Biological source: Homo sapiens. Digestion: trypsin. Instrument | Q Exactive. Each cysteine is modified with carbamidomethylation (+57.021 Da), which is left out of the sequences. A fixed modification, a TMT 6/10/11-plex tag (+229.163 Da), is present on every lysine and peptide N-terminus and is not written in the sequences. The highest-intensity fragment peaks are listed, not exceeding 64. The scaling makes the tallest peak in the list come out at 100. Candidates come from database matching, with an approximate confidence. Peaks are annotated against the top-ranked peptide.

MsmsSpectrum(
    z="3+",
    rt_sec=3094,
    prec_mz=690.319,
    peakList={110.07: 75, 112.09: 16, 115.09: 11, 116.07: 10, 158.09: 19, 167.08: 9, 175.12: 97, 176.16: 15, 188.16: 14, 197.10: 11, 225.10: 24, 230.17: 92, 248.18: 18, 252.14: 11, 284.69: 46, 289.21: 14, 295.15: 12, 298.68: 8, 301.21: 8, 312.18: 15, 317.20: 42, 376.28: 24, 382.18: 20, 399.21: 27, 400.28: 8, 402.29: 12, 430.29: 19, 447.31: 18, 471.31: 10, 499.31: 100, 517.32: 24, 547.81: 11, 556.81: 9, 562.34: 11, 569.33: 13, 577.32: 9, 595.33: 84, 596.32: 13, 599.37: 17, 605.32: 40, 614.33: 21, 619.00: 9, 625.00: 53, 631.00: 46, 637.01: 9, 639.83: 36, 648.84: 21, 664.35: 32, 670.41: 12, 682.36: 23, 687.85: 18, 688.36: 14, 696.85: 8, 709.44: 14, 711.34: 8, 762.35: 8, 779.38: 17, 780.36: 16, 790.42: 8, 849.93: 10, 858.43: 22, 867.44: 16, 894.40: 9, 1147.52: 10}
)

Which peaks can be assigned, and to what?
y1+	175.12
y2+	312.18
y3+	399.21
y5+	595.33
b1+	317.20
b2+	430.29
y1-NH3+	158.09
y2-NH3+	295.15
y3-NH3+	382.18
y5-H2O+	577.32
y6-H3PO4+	664.35
y7-H3PO4+	779.38
y8-H3PO4+	894.40
y13-H3PO4++	687.85
b3-H3PO4+	499.31
b5-H3PO4+	709.44
b9-H3PO4++	547.81
b10-H3PO4++	605.32
a1+	289.21
a2+	402.29
internal SH-CO	197.10
internal SH	225.10
immonium H	110.07
immonium R-NH3	112.09
cleaved tag	230.17

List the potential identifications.
SLS[Phospho]PLGGRDDS[Phospho]PVSHR 99%

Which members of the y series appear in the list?
y1, y2, y3 and y5.

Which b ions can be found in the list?
b1 and b2.